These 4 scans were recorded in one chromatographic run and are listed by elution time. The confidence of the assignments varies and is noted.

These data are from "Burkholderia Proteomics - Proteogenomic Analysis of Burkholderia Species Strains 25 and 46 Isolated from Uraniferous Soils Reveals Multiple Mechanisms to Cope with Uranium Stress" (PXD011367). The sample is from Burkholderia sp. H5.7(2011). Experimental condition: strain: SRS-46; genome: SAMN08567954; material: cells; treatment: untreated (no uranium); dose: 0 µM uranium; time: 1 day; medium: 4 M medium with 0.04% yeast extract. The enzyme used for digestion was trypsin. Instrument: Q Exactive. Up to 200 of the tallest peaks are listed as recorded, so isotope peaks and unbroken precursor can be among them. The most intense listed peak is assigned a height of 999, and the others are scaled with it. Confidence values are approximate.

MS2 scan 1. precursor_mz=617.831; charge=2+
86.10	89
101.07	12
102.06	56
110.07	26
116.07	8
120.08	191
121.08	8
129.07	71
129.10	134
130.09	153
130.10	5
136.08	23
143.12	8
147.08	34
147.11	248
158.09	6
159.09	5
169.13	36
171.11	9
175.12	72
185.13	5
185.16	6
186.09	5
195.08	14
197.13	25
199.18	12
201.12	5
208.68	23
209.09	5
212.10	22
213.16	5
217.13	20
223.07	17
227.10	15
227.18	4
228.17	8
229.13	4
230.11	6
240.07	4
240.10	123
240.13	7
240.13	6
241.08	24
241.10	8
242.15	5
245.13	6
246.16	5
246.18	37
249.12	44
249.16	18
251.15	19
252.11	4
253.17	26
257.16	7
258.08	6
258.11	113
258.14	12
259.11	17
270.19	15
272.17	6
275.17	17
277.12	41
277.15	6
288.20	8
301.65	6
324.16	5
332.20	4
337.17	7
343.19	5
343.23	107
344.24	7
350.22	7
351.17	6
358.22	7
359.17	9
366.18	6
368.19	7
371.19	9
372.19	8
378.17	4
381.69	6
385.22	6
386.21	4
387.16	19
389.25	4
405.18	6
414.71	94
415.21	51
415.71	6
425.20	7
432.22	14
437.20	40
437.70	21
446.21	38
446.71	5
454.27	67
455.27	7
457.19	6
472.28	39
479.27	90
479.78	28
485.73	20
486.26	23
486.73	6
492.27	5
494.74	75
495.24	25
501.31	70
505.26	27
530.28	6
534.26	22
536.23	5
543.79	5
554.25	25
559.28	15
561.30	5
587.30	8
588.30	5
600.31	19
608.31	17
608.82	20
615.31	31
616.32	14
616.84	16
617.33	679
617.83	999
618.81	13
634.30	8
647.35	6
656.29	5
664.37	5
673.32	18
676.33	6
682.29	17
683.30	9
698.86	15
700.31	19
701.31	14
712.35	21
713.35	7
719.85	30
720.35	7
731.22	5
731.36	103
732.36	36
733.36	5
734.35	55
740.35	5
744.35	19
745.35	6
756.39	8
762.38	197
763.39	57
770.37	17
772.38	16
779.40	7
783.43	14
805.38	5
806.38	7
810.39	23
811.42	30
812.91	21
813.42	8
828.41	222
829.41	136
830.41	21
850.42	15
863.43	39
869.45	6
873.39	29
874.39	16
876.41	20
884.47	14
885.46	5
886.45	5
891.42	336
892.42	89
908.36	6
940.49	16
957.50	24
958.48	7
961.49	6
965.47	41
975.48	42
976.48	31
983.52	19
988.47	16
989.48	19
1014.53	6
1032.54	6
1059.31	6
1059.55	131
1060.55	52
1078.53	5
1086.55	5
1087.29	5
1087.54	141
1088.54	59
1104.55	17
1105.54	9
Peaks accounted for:
ion	m/z
precursor++ isotope	617.83
precursor++	617.33
b7+	891.42
y1+	147.11
b6+	762.38
F immonium	120.08
y1-NH3+	130.09
b9+	1087.54
y1-H2O+	129.10
a9+	1059.55
y3+	343.23
y8++	479.27
b7+ isotope	892.42
L/I immonium	86.10
b8++	494.74
y4-H2O+	454.27
b9+ isotope	1088.54
b6+ isotope	763.39
E immonium	102.06
a9+ isotope	1060.55
a2+	249.12
b2+	277.12
a7+	863.43
y4+	472.28
b7++	446.21
y2+	246.18
int(PV-CO)	169.13
y8++ isotope	479.78
b8++ isotope	495.24
int(PV)	197.13
b4+	534.26
precursor-NH3++	608.82
b8-H2O++	485.73
b8+	988.47
int(RL)	270.19
int(EP)	227.10
F immonium isotope	121.08
y2-H2O+	228.17
y5+	587.30
y3+ isotope	344.24
y4-H2O+ isotope	455.27
int(RLD)	385.22
b5+	647.35
b6++	381.69
y9++	543.79
b7++ isotope	446.71
y5+ isotope	588.30
y1-H2O+ isotope	130.10
int(EP-H2O)	209.09
b3+	378.17
Potential peptides:
1) FETRLDEPVK as its M+1 isotope, probability 99%
Calculated monoisotopic mass: 1232.6401 Da; Bond coverage: 9 of 9

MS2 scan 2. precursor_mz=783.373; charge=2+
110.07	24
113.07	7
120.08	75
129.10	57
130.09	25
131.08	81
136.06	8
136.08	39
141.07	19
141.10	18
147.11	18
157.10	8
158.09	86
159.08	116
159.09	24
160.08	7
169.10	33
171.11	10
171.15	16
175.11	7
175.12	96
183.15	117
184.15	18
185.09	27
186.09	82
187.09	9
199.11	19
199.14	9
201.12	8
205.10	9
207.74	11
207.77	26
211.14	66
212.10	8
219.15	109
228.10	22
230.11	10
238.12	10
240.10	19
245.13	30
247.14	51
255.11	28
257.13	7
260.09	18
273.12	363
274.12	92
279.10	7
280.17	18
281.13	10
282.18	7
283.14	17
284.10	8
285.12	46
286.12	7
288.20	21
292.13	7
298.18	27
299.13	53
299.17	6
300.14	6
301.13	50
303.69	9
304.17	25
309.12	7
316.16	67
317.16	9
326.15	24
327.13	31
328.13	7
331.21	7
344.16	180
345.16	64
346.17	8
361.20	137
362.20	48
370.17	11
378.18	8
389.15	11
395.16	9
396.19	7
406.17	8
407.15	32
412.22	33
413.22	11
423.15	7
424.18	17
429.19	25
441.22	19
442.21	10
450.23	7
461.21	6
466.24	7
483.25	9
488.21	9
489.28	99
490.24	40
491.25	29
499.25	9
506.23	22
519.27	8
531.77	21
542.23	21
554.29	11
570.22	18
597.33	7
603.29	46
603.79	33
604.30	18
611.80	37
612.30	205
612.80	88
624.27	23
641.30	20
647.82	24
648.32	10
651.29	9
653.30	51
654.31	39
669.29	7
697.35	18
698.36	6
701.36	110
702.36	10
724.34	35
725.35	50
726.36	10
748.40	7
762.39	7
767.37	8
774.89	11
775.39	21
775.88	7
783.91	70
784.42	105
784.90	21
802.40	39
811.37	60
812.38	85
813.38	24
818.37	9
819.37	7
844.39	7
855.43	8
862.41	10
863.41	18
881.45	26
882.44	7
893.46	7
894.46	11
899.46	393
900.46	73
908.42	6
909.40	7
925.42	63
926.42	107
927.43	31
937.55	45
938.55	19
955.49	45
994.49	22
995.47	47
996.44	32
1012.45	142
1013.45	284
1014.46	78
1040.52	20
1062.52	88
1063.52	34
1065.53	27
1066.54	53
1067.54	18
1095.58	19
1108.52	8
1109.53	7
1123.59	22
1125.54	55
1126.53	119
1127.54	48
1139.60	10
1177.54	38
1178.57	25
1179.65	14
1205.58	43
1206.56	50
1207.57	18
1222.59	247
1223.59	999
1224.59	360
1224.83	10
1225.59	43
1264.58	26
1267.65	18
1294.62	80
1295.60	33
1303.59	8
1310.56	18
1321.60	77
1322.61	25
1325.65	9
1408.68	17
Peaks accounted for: no ion series assigned
Potential peptides: none found

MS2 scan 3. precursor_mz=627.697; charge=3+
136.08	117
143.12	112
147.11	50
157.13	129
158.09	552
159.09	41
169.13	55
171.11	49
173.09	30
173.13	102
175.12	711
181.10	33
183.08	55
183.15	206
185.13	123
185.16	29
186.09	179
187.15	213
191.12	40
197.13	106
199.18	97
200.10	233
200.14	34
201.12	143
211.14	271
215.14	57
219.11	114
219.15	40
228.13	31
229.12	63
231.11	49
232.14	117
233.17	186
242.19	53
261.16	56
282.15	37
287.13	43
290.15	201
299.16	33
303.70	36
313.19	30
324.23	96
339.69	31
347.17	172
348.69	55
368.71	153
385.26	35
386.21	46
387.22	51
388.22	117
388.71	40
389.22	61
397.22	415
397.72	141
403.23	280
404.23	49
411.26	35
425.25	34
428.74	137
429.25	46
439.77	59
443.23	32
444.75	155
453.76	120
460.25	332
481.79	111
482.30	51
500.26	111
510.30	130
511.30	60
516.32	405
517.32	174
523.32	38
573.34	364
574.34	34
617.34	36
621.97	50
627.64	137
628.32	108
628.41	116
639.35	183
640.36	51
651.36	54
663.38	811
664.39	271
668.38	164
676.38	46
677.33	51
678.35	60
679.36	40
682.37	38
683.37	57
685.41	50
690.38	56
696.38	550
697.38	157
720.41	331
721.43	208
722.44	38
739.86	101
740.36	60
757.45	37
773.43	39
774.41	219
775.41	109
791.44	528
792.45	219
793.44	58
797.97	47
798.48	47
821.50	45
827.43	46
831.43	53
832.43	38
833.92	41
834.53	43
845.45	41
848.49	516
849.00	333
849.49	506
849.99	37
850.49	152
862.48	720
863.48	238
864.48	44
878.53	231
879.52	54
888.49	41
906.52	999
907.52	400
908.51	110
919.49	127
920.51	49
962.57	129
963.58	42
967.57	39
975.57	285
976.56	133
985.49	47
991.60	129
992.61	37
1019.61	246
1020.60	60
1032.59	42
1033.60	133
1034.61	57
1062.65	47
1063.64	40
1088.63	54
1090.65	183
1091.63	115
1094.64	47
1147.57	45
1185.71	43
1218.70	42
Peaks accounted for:
ion	m/z
b9+	906.52
y5+	663.38
y7+	862.48
y1+	175.12
a2+	158.09
b7+	696.38
y6+	791.44
b8++	397.22
y4+	516.32
b9+ isotope	907.52
y8+	975.57
y3+	403.23
int(PL)	211.14
y5+ isotope	664.39
b10+	1019.61
y7+ isotope	863.48
int(AQ)	200.10
a9+	878.53
y6-NH3+	774.41
y6+ isotope	792.45
int(PL-CO)	183.15
y2+	290.15
int(FL-CO)	233.17
b11+	1090.65
b2+	186.09
y4+ isotope	517.32
a7+	668.38
b7+ isotope	697.38
b9-H2O++	444.75
int(ID-CO)	201.12
b8++ isotope	397.72
y8+ isotope	976.56
b10++	510.30
a10+	991.60
int(LA-CO)	157.13
int(LA)	185.13
b9++	453.76
b8-H2O++	388.22
b5+	500.26
b9+ 2nd isotope	908.51
int(PV)	197.13
int(PLL)	324.23
int(ID)	229.12
int(QFL)	389.22
b8+	793.44
int(FL)	261.16
b7++	348.69
int(PV-CO)	169.13
y6-H2O++	387.22
y3+ isotope	404.23
y14++ isotope	798.48
y14++	797.97
a11+	1062.65
y3-NH3+	386.21
b3+	287.13
y10+	1185.71
b12+	1218.70
y7-NH3+	845.45
b8-NH3++	388.71
y6-H2O+	773.43
int(PLLAQ)	523.32
a10+ isotope	992.61
b6++	299.16
b7-H2O++	339.69
int(AT)	173.09
int(LAQ)	313.19
Potential peptides:
1) [Carbamidomethyl]-GATGRPVPLLAQFLIDR, probability 65%

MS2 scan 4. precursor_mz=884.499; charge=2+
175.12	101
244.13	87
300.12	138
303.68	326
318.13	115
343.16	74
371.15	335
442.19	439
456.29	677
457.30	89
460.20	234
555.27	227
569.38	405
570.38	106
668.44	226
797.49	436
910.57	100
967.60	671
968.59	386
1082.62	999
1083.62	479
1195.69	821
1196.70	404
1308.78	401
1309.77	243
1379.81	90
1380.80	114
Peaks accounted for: no ion series assigned
Potential peptides: not identified